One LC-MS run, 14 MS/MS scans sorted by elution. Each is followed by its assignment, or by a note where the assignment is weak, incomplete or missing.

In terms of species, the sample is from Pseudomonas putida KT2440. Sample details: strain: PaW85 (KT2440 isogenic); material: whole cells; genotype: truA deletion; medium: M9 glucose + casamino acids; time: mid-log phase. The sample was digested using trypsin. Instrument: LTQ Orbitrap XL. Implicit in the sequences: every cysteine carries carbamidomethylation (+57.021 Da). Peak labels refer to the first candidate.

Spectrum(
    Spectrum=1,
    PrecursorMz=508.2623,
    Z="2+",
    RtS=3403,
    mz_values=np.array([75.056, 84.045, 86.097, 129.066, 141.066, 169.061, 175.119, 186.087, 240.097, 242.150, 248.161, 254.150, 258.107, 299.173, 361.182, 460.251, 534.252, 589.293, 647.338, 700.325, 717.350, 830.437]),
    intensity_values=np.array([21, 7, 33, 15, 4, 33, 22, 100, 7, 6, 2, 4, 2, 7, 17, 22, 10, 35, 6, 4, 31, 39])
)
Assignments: 175.119 is y(1) +R; 361.182 is y(3) +AD; 460.251 is y(4) +V; 589.293 is y(5) +E; 717.350 is y(6) +Q; 830.437 is y(7) +L; 186.087 is b(2) +GQ; 299.173 is b(3) +L; 700.325 is y(6)-17; 169.061 is b(2)-17; 240.097 is int(QE-18); 242.150 is int(QL); 258.107 is int(QE); 84.045 is imm E-18; 86.097 is imm L/I
Proposed peptides:
1. GQLQEVADR: almost certain
Mods: none
Calculated mass: 1014.5094 Da
Intensity explained: 85%
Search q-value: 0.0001
Measured neutral mass: 1014.510 Da

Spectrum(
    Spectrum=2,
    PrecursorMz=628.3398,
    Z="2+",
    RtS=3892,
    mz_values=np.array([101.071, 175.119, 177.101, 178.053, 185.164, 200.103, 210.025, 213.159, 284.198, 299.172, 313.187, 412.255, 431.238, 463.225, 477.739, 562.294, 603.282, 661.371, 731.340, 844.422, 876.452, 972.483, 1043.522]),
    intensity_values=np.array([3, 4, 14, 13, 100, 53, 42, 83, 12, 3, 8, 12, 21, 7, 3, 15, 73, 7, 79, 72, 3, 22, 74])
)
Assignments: 175.119 is y(1) +R; 431.238 is y(3) +QQ; 603.282 is y(5) +GD; 731.340 is y(6) +Q; 844.422 is y(7) +L; 972.483 is y(8) +Q; 1043.522 is y(9) +A; 213.159 is b(2) +LV; 284.198 is b(3) +A; 412.255 is b(4) +Q; 477.739 is y(8)-18^2+; 185.164 is a(2); 200.103 is int(AQ); 299.172 is int(VAQ); 313.187 is int(AQL); 101.071 is imm Q
Proposed peptides:
1. LVAQLQGDQQR: almost certain
Mods: none
Calculated mass: 1254.6680 Da
Intensity explained: 86%
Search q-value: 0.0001
Measured neutral mass: 1254.665 Da

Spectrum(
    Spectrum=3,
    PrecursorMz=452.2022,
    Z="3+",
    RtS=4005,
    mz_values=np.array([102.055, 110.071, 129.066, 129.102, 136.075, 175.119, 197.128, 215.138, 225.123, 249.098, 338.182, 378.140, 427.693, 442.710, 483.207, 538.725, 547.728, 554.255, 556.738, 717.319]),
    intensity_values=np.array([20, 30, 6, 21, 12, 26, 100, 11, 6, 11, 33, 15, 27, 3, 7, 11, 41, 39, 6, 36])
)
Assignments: 175.119 is y(1) +R; 338.182 is y(2) +Y; 554.255 is y(4) +SE; 717.319 is y(5) +Y; 427.693 is y(6)^2+ +H; 556.738 is y(8)^2+ +EE; 547.728 is y(8)-18^2+; 225.123 is b(2)-18; 483.207 is b(4)-18; 102.055 is a(1); 215.138 is a(2); 110.071 is imm H; 136.075 is imm Y
Proposed peptides:
1. ELEEHYSEYR: almost certain
Mods: none
Calculated mass: 1353.5837 Da
Intensity explained: 64%
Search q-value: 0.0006
Measured neutral mass: 1353.585 Da

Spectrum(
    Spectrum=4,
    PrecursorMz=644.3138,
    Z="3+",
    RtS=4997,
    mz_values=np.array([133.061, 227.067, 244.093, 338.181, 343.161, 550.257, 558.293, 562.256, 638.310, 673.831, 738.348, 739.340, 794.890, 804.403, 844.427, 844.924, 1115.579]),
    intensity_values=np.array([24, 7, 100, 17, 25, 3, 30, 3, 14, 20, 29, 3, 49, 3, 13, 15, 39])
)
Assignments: 562.256 is y(6); 804.403 is y(8) +NK; 1115.579 is y(11) +PTL; 558.293 is y(11)^2+; 638.310 is y(12)^2+ +C; 673.831 is y(13)^2+ +A; 738.348 is y(14)^2+ +E; 794.890 is y(15)^2+ +L; 844.427 is y(16)^2+ +V; 244.093 is b(2) +DQ; 343.161 is b(3) +V; 227.067 is b(2)-17; 844.924 is y(16)^2+ iso1
Proposed peptides:
1. DQVLEACPTLNKGGEGSR: highly likely
Mods: only the fixed ones
Calculated mass: 1929.9214 Da
Intensity explained: 88%
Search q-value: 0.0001
Measured neutral mass: 1929.920 Da

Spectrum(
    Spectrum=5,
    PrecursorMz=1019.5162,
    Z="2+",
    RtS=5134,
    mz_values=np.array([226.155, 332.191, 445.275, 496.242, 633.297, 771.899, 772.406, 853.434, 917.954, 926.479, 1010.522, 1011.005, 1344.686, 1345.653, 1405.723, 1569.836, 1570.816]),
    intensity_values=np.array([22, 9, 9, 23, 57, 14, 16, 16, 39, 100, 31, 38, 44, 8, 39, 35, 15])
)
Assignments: 496.242 is y(4); 633.297 is y(5) +H; 1344.686 is y(12); 1569.836 is y(14) +PK; 926.479 is y(17)^2+ +GPQ; 1405.723 is b(14); 771.899 is b(15)^2+ +H; 853.434 is b(16)^2+ +Y; 917.954 is b(17)^2+ +E; 1010.522 is p-18^2+; 1011.005 is p-17^2+; 226.155 is int(PK); 772.406 is b(15)^2+ iso1
Proposed peptides:
1. ADGPQPKPTDVVTVHYEGK: highly likely
Mods: none
Calculated mass: 2037.0167 Da
Intensity explained: 92%
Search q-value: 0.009
Measured neutral mass: 2037.018 Da

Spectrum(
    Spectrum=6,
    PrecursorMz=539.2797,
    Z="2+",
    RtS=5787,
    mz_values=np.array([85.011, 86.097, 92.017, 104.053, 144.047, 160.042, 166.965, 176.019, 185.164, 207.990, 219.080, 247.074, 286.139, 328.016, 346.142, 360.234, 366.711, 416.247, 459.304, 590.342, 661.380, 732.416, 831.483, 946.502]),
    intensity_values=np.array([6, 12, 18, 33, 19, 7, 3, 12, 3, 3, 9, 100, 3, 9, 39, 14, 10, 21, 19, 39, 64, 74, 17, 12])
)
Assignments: 360.234 is y(3) +GRK; 459.304 is y(4) +V; 590.342 is y(5) +M; 661.380 is y(6) +A; 732.416 is y(7) +A; 366.711 is y(7)^2+; 831.483 is y(8) +V; 416.247 is y(8)^2+; 946.502 is y(9) +D; 247.074 is b(2) +MD; 346.142 is b(3) +V; 219.080 is a(2); 286.139 is int(DVA); 104.053 is imm M
Proposed peptides:
1. MDVAAMVGRK: almost certain
Mods: none
Calculated mass: 1076.5471 Da
Intensity explained: 83%
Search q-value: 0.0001
Measured neutral mass: 1076.545 Da

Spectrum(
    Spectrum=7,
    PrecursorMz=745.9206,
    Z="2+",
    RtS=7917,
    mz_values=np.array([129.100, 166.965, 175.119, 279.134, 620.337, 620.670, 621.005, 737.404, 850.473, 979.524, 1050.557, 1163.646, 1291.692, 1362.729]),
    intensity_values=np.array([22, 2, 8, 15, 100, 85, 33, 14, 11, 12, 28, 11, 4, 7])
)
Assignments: 175.119 is y(1) +R; 737.404 is y(6); 850.473 is y(7) +L; 979.524 is y(8) +E; 1050.557 is y(9) +A; 1163.646 is y(10) +I; 1291.692 is y(11) +Q; 1362.729 is y(12) +A
Proposed peptides:
1. KAQIAELQTFVSR: almost certain
Mods: none
Calculated mass: 1489.8253 Da
Intensity explained: 27%
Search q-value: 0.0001
Measured neutral mass: 1489.827 Da

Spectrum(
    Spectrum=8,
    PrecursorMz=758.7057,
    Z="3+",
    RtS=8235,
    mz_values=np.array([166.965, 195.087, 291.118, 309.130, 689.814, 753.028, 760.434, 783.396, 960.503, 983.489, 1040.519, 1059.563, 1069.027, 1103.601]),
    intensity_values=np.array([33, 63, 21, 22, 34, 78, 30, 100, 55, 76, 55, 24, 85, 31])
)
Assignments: 783.396 is y(7); 983.489 is y(17)^2+; 1040.519 is y(18)^2+ +N; 1069.027 is y(19)^2+ +G; 195.087 is b(2) +HG; 309.130 is b(3) +N; 689.814 is b(12)^2+; 291.118 is b(3)-18; 753.028 is p-17^3+
Proposed peptides:
1. HGNPSRDWLNSNLGYVTTSR: highly likely
Mods: none
Calculated mass: 2273.0937 Da
Intensity explained: 75%
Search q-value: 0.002
Measured neutral mass: 2273.095 Da

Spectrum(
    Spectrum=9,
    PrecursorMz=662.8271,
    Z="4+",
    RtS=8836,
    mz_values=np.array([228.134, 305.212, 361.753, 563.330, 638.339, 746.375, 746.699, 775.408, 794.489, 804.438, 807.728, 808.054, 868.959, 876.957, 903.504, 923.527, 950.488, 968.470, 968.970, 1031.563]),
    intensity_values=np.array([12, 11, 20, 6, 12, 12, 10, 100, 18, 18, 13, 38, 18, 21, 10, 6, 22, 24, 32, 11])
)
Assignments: 563.330 is y(4); 775.408 is y(6) +PD; 903.504 is y(7) +K; 1031.563 is y(8) +Q; 968.470 is y(17)^2+; 807.728 is y(22)^3+; 228.134 is b(3) +GGI; 968.970 is y(17)^2+ iso1
Proposed peptides:
1. GGINADGKTGDGCGLLMQKPDQFLR: highly likely
Mods: only the fixed ones
Calculated mass: 2647.2847 Da
Intensity explained: 50%
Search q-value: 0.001
Measured neutral mass: 2647.279 Da

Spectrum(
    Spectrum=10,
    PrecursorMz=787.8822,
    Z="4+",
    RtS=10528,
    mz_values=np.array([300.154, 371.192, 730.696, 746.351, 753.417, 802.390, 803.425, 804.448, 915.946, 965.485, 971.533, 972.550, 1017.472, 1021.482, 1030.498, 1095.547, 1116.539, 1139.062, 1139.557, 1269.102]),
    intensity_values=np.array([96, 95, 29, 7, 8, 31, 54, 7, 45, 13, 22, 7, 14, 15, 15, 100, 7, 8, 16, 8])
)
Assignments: 802.390 is y(14)^2+; 915.946 is y(16)^2+ +NI; 965.485 is y(17)^2+ +V; 1095.547 is y(19)^2+ +PY; 730.696 is y(19)^3+; 1139.062 is y(20)^2+ +S; 300.154 is b(3) +DAL; 371.192 is b(4) +A; 1139.557 is y(20)^2+ iso1
Proposed peptides:
1. DALAIEGSDSPYVNILVARPDNKDSDDMK: highly likely
Mods: none
Calculated mass: 3147.5030 Da
Intensity explained: 73%
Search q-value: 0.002
Measured neutral mass: 3147.500 Da

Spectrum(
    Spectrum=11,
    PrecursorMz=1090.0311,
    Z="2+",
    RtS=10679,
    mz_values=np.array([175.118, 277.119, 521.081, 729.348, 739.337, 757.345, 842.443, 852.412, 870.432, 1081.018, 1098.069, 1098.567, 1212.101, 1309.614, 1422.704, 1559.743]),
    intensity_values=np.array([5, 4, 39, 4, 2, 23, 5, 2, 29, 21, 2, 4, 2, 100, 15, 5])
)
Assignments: 175.118 is y(1) +R; 1309.614 is y(11); 1422.704 is y(12) +L; 1559.743 is y(13) +H; 277.119 is b(2) +EF; 757.345 is b(6); 870.432 is b(7) +L; 739.337 is b(6)-18; 852.412 is b(7)-18; 842.443 is a(7); 1081.018 is p-18^2+
Proposed peptides:
1. EFITEHLPQNEFFGESVR: highly likely
Mods: none
Calculated mass: 2178.0382 Da
Intensity explained: 80%
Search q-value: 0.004
Measured neutral mass: 2178.048 Da

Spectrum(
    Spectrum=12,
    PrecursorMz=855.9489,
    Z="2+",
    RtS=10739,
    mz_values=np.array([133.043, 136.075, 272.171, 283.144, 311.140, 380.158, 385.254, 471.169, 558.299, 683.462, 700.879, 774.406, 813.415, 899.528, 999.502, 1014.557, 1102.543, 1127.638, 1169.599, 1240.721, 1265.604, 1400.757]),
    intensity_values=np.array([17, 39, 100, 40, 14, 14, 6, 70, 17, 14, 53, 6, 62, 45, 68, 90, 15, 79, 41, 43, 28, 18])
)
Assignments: 272.171 is y(2) +PR; 385.254 is y(3) +L; 683.462 is y(6) +GKL; 899.528 is y(8) +SE; 1014.557 is y(9) +D; 1127.638 is y(10) +L; 1240.721 is y(11) +L; 1400.757 is y(12) +C; 700.879 is y(12)^2+; 774.406 is y(13)^2+ +F; 311.140 is b(2) +YF; 471.169 is b(3) +C; 283.144 is a(2); 133.043 is imm C(cam); 136.075 is imm Y
Proposed peptides:
1. YFCLLDSEGKLLPR: almost certain
Mods: only the fixed ones
Calculated mass: 1709.8811 Da
Intensity explained: 72%
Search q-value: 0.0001
Measured neutral mass: 1709.883 Da

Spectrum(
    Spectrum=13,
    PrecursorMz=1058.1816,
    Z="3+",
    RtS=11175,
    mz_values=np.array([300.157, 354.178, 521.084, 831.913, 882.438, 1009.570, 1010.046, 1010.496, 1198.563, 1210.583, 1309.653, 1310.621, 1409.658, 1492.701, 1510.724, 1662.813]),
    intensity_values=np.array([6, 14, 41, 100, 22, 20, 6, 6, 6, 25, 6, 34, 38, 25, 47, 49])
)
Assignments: 1010.496 is y(9); 1210.583 is y(11) +EA; 1309.653 is y(12) +V; 1662.813 is y(15) +PQQ; 831.913 is y(15)^2+; 882.438 is y(16)^2+ +T; 300.157 is b(3) +ADI; 1310.621 is b(13); 1409.658 is b(14) +V; 1510.724 is b(15) +T; 1492.701 is b(15)-18; 354.178 is int(PQQ)
Proposed peptides:
1. ADILVEHGAADSMVTPQQVEAFKAEMDAAK: about even
Measured neutral mass: 3171.523 Da

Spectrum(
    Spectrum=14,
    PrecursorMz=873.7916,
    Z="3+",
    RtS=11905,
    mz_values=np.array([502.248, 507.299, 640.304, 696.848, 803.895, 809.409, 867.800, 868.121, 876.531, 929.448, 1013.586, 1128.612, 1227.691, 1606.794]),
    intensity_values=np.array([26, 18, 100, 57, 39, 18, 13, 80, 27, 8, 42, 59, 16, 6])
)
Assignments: 876.531 is y(7); 1013.586 is y(8) +H; 507.299 is y(8)^2+; 1128.612 is y(9) +D; 1227.691 is y(10) +V; 809.409 is b(7); 502.248 is b(9)^2+ +HG; 640.304 is b(11)^2+ +FE; 696.848 is b(12)^2+ +L; 1606.794 is b(14) +VD; 803.895 is b(14)^2+; 929.448 is b(16)^2+ +HN; 867.800 is p-18^3+; 868.121 is p-17^3+
Proposed peptides:
1. (pyro)-QREIVAEHGFELVDHNLVLYVR: highly likely
Mods: cyclisation to pyroglutamate on the N-terminus
Calculated mass: 2618.3605 Da
Intensity explained: 100%
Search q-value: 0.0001
Measured neutral mass: 2618.353 Da